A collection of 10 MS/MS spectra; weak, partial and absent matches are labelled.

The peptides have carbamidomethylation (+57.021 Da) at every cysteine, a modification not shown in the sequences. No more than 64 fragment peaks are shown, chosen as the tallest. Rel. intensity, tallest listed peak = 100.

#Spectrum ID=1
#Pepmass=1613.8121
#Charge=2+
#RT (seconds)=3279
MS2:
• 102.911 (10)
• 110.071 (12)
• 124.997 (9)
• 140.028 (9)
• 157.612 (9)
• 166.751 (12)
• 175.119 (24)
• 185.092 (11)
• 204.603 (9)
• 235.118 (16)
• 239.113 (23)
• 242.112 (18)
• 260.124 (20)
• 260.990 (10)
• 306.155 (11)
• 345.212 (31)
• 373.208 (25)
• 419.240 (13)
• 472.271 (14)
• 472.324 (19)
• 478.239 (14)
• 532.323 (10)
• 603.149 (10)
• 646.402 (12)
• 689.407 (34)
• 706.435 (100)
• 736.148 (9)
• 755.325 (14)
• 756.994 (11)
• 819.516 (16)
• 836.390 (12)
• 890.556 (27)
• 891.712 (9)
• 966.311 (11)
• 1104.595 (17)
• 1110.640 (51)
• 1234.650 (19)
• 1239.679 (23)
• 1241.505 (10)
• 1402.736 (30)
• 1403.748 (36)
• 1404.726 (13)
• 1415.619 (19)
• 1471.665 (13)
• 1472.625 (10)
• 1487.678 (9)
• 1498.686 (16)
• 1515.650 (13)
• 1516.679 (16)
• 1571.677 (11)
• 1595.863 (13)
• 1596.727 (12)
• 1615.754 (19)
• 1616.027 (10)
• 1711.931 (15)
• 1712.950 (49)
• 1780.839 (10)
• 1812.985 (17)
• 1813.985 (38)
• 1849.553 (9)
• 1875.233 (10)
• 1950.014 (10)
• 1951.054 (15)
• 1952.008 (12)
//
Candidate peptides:
  [+43.0058]-TTGIVMDSGDGVTHTVPIYEGYALPHAILR, strong
Assigned peaks: y1 = 175.12, y4 = 472.32, y6 = 706.44, y7 = 819.52, y8 = 890.56, y10 = 1110.64, y11 = 1239.68, y12 = 1402.74, y15 = 1711.93, y16 = 1812.99, b15 = 1515.65, y6-NH3 = 689.41, y14-NH3 = 1595.86, b16-H2O = 1596.73, a15 = 1487.68, int PHA = 306.16, int ALPH = 419.24, int PHAIL = 532.32, H immonium = 110.07, y12 isotope = 1403.75

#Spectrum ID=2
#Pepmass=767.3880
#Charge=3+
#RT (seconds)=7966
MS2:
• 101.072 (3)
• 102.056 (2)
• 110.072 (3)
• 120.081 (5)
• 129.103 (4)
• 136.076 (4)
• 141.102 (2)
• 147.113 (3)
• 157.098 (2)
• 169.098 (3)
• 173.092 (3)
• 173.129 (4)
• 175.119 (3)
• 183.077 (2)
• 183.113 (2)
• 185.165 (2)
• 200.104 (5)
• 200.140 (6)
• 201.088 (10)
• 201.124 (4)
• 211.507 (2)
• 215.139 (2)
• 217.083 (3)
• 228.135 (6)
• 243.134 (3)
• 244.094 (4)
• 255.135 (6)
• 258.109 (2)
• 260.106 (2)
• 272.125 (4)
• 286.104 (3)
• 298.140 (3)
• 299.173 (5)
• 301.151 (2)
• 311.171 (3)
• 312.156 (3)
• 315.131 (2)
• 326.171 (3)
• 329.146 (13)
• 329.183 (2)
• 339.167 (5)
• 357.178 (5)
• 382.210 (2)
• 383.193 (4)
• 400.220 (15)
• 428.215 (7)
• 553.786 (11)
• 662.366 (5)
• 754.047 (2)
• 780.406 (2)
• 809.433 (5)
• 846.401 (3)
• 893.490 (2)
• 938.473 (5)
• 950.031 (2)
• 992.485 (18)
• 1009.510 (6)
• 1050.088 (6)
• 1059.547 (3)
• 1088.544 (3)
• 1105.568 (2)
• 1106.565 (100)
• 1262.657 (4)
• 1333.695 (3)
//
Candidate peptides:
  [+43.0058]-AGGPGLERGEAGVPAEFSIWTR, strong
Assigned peaks: y1 = 175.12, y5 = 662.37, y6 = 809.43, y7 = 938.47, y8 = 1009.51, y9 = 1106.57, y9++ = 553.79, y11 = 1262.66, y12 = 1333.70, y8-NH3 = 992.49, int GV-CO = 129.10, int PA-CO = 141.10, int GV = 157.10, int PA = 169.10, int EA-CO = 173.09, int SI-CO = 173.13, int EA-H2O = 183.08, int SI-H2O = 183.11, int EA = 201.09, int SI = 201.12, int LE-CO = 215.14, int AGV = 228.14, int LE = 243.13, int GEA = 258.11, int PAE = 298.14, int GEAG = 315.13, int EAGV = 357.18, E immonium = 102.06, F immonium = 120.08

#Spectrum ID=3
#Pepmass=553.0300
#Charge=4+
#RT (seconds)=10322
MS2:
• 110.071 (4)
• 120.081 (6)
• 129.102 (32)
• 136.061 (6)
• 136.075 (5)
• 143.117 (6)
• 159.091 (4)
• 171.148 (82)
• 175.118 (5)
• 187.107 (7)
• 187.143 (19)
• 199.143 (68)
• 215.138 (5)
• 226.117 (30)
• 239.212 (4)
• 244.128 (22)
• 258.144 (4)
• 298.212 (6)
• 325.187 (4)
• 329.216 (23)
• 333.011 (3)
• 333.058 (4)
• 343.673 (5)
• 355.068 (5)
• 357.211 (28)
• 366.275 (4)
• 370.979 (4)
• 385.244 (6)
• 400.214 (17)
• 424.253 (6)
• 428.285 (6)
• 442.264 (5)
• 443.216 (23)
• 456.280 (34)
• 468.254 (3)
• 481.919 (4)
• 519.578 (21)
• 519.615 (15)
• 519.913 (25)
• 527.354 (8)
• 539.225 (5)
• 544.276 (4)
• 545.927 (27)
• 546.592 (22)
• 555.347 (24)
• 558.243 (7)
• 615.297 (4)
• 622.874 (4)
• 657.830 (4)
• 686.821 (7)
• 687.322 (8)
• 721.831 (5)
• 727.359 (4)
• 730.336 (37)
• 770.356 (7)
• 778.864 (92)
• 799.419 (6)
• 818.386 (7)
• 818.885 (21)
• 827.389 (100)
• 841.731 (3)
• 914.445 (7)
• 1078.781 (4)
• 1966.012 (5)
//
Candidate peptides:
  VVVSGLPPSGSWQDLKDHMR picked at isotope +1, strong
Assigned peaks: y1 = 175.12, y3 = 443.22, y4 = 558.24, y5++ = 343.67, y6 = 799.42, y6++ = 400.21, y7 = 914.45, y11++ = 686.82, y12++ = 730.34, y13++ = 778.86, y13+++ = 519.58, y14++ = 827.39, b2 = 199.14, b3 = 298.21, b4 = 385.24, b5 = 442.26, b6 = 555.35, y13-NH3++ = 770.36, y14-H2O++ = 818.39, b5-H2O = 424.25, a2 = 171.15, a6 = 527.35, int VS = 187.11, int KD = 244.13, int SGL = 258.14, int DLK = 357.21, H immonium = 110.07, W immonium = 159.09, y13+++ isotope = 519.91, y11++ isotope = 687.32, y14-H2O++ isotope = 818.89

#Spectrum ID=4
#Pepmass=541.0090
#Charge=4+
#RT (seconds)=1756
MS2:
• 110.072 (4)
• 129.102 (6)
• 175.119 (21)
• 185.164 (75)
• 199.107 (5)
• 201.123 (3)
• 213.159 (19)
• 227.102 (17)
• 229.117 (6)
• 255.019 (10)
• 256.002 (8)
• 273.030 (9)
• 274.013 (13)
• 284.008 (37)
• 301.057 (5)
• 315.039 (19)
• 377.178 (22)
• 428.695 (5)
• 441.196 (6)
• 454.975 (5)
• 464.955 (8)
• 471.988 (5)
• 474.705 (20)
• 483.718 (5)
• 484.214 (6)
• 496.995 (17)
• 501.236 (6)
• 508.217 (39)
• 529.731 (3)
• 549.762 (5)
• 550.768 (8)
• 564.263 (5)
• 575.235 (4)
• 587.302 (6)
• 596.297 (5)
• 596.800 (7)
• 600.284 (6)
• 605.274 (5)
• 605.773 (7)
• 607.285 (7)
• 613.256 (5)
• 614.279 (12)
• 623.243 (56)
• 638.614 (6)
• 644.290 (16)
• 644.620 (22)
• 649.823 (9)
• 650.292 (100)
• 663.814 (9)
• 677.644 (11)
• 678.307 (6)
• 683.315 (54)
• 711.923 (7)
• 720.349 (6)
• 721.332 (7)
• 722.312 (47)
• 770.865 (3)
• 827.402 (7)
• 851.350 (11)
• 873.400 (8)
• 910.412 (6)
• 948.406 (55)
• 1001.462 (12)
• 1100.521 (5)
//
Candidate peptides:
  LVEESREKNQPEVDMSDR, very strong
Assigned peaks: y1 = 175.12, y3 = 377.18, y4 = 508.22, y5 = 623.24, y6 = 722.31, y7 = 851.35, y8 = 948.41, y8++ = 474.71, y14+++ = 564.26, y15++ = 910.41, y16+++ = 650.29, y17+++ = 683.32, b2 = 213.16, b14++ = 827.40, y9-H2O++ = 529.73, a2 = 185.16, int PE-CO = 199.11, int VE-CO = 201.12, int PE = 227.10, int VE = 229.12, int PEVD = 441.20

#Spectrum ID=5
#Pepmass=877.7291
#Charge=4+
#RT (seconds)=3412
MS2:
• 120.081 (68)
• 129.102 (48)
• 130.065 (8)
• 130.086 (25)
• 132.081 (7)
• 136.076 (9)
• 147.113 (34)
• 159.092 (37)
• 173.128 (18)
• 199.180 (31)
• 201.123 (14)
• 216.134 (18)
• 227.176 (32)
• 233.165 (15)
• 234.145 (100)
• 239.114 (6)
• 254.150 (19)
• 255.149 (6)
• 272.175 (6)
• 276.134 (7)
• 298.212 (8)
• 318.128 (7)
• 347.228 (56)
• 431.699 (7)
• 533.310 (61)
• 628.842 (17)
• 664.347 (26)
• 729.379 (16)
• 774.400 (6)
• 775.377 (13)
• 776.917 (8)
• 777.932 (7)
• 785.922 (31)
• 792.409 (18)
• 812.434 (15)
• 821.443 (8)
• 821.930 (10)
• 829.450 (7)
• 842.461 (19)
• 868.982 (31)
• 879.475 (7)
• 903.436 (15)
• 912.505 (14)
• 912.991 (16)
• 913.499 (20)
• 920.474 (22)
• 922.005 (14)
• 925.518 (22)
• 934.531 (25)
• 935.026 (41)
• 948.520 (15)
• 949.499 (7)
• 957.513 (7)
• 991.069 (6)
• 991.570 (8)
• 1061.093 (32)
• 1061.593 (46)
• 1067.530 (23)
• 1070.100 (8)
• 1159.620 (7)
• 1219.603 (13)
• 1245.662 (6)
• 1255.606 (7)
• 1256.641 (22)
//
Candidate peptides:
  IIAPPERKYSVWIGGSILASLSTFQQMWISK picked at isotope +1, strong
Assigned peaks: y1 = 147.11, y2 = 234.15, y3 = 347.23, y4 = 533.31, y5 = 664.35, y6 = 792.41, y7 = 920.47, y8 = 1067.53, y10 = 1255.61, b2 = 227.18, b3 = 298.21, b17++ = 934.53, b18++ = 991.07, b20++ = 1070.10, b26+++ = 948.52, y1-H2O = 129.10, y1-NH3 = 130.09, y2-H2O = 216.13, y6-H2O = 774.40, y6-NH3 = 775.38, y7-NH3 = 903.44, b16-H2O++ = 868.98, b17-H2O++ = 925.52, b20-H2O++ = 1061.09, b20-NH3++ = 1061.59, a2 = 199.18, int SI-CO = 173.13, int SI = 201.12, int FQ = 276.13, int MW = 318.13, F immonium = 120.08, Y immonium = 136.08, W immonium = 159.09, b17++ isotope = 935.03, b18++ isotope = 991.57

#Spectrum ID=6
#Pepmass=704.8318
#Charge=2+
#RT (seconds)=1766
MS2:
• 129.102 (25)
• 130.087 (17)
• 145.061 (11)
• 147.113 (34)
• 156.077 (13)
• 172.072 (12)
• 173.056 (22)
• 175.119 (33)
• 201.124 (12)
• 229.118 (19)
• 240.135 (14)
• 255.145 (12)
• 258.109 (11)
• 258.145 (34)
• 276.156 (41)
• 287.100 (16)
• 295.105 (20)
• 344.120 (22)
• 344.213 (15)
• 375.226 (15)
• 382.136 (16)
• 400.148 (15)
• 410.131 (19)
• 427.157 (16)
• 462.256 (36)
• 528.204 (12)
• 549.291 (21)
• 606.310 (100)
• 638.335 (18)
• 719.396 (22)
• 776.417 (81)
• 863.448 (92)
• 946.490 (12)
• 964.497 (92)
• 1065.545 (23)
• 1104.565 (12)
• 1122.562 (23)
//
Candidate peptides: unassigned

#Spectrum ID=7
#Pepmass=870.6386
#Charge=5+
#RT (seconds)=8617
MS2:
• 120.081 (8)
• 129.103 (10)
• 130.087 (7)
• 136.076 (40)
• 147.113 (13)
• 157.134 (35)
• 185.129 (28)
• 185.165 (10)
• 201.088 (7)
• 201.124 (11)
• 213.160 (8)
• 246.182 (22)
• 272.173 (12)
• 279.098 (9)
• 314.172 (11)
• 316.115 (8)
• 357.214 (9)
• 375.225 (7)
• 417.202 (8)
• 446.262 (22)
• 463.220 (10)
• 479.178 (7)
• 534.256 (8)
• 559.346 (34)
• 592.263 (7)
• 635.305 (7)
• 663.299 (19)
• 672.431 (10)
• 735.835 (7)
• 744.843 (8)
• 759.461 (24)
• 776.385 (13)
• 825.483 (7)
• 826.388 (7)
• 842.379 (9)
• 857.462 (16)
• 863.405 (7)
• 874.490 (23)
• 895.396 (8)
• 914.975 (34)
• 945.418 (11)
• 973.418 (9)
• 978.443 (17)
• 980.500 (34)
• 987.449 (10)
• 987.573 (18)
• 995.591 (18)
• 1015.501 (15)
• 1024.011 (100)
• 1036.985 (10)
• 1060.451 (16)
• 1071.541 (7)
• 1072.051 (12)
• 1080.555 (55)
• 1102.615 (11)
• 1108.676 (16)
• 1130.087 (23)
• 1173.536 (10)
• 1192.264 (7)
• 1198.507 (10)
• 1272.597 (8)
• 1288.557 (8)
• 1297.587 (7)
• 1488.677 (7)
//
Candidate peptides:
  ALYDAELSQMQTHISDTSVVLSMDNNRNLDLDSIIAEVK, strong
Assigned peaks: y1 = 147.11, y2 = 246.18, y3 = 375.23, y4 = 446.26, y5 = 559.35, y6 = 672.43, y7 = 759.46, y8 = 874.49, y9 = 987.57, y15++ = 857.46, y16++ = 914.98, y17++ = 980.50, y18++ = 1024.01, y19++ = 1080.56, y20++ = 1130.09, b2 = 185.13, b4 = 463.22, b5 = 534.26, b6 = 663.30, b7 = 776.39, b13 = 1488.68, b13++ = 744.84, y1-H2O = 129.10, y1-NH3 = 130.09, y3-H2O = 357.21, y18-NH3++ = 1015.50, y19-H2O++ = 1071.54, b13-H2O++ = 735.84, b18-H2O++ = 987.45, b19-H2O++ = 1036.99, a2 = 157.13, a6 = 635.31, int VL-CO = 185.17, int AE = 201.09, int LS = 201.12, int VL = 213.16, int YD = 279.10, int AEL = 314.17, int DAE = 316.12, int ISDT = 417.20, int YDAE = 479.18, Y immonium = 136.08, y19-H2O++ isotope = 1072.05

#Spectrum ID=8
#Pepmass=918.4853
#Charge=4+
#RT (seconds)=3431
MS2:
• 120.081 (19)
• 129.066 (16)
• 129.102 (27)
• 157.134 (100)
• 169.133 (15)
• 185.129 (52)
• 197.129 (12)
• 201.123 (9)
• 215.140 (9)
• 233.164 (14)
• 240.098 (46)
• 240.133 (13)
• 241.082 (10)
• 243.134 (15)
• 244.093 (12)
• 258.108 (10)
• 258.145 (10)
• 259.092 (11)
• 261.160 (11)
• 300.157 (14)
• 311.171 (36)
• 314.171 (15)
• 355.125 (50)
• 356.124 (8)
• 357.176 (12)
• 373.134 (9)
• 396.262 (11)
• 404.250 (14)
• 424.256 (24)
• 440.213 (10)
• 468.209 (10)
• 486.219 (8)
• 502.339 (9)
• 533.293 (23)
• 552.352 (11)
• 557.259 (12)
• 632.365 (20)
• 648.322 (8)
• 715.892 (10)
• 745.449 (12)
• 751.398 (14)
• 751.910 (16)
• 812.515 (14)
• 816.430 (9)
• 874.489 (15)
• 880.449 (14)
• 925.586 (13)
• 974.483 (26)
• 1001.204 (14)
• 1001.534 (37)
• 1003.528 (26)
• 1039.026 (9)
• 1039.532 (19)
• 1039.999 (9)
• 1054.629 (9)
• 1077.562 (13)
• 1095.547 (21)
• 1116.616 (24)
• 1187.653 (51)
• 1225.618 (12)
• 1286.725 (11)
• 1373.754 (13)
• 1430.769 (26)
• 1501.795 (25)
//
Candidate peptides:
  ALEQDLPVNIKFIIEGMEEAGSVALEELVEKEK, very strong
Assigned peaks: y3 = 404.25, y4 = 533.29, y5 = 632.37, y6 = 745.45, y7 = 874.49, y8 = 1003.53, y9 = 1116.62, y10 = 1187.65, y11 = 1286.73, y12 = 1373.75, y13 = 1430.77, y13++ = 715.89, y14 = 1501.80, y16++ = 880.45, y18++ = 974.48, y20++ = 1095.55, y22++ = 1225.62, y27+++ = 1001.20, b2 = 185.13, b3 = 314.17, b5 = 557.26, y1-H2O = 129.10, y2-H2O = 258.15, a2 = 157.13, int AG = 129.07, int PV-CO = 169.13, int PV = 197.13, int LE-CO = 215.14, int FI-CO = 233.16, int EQ-H2O = 240.10, int EE-H2O = 241.08, int LE = 243.13, int QD = 244.09, int EQ = 258.11, int EE = 259.09, int FI = 261.16, int IEG = 300.16, int PVN = 311.17, int EQD-H2O = 355.13, int QDL = 357.18, int EQD = 373.13, int LPVN = 424.26, int LEQD = 486.22, int IKFI = 502.34, int PVNIK = 552.35, F immonium = 120.08, y27+++ isotope = 1001.53

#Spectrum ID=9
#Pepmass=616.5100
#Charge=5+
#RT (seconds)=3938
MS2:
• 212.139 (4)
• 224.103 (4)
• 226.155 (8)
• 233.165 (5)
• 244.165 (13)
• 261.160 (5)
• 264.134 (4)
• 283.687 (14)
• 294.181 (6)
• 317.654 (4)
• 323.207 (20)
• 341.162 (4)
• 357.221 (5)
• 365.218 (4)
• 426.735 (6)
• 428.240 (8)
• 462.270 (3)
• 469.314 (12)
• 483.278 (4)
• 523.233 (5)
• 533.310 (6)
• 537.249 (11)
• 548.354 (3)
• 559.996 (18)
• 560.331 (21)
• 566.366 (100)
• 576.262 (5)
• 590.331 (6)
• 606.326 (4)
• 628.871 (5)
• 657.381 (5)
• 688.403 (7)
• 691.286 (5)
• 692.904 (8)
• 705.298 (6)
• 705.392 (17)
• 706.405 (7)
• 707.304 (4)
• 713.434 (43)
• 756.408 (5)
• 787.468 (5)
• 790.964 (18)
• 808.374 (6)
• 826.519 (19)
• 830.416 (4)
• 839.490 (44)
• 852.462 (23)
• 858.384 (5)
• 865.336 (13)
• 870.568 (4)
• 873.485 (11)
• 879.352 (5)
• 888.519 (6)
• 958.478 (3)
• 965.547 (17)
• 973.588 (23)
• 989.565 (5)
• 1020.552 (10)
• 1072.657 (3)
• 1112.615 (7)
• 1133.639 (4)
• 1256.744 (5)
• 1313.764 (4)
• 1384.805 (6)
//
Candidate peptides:
  [+42.0106]-KCCVECPPCPAPPVAGPSVFLFPPKPK, very strong
Assigned peaks: y2 = 244.17, y4 = 469.31, y5 = 566.37, y5++ = 283.69, y6 = 713.43, y6++ = 357.22, y7 = 826.52, y8 = 973.59, y9 = 1072.66, y11 = 1256.74, y11++ = 628.87, y12 = 1313.76, y12++ = 657.38, y13 = 1384.81, y13++ = 692.90, y13+++ = 462.27, y15++ = 790.96, y16++ = 839.49, y16+++ = 560.00, y2-H2O = 226.16, int FL-CO = 233.17, int FL = 261.16, int PPV = 294.18, int PPK = 323.21, int APPV = 365.22, int PPCPA = 523.23, int PAPPVA = 533.31, y16+++ isotope = 560.33

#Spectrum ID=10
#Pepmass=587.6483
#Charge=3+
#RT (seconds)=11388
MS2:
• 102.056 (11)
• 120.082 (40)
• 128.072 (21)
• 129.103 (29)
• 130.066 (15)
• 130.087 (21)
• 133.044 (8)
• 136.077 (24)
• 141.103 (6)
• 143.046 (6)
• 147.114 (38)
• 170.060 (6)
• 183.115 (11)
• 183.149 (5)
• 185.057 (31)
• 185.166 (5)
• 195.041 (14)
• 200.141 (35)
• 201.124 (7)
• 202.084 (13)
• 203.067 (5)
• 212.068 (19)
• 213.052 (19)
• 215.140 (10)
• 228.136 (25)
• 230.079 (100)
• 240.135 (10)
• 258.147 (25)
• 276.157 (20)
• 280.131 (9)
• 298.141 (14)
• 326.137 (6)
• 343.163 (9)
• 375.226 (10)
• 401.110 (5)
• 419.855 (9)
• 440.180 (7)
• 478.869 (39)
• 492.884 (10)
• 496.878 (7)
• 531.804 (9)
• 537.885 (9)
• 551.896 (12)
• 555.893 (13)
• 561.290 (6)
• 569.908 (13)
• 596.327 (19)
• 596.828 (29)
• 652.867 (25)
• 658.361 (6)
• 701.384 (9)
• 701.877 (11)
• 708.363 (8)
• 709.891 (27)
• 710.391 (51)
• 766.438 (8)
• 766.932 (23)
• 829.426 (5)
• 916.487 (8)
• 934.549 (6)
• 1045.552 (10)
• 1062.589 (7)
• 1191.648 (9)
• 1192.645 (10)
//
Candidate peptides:
  DNINIEEAARFLVEK, very strong
Assigned peaks: y1 = 147.11, y2 = 276.16, y3 = 375.23, y9++ = 531.80, y10 = 1191.65, y10++ = 596.33, y11++ = 652.87, y12++ = 709.89, y13++ = 766.44, b2 = 230.08, b3 = 343.16, y1-H2O = 129.10, y1-NH3 = 130.09, y2-H2O = 258.15, y12-NH3++ = 701.38, b2-H2O = 212.07, b2-NH3 = 213.05, b3-NH3 = 326.14, b4-NH3 = 440.18, a2 = 202.08, int NI-CO = 200.14, int NI = 228.14, E immonium = 102.06, F immonium = 120.08, y10 isotope = 1192.65

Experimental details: Taxonomy: Homo sapiens. enzyme=trypsin. Fragmentation = HCD.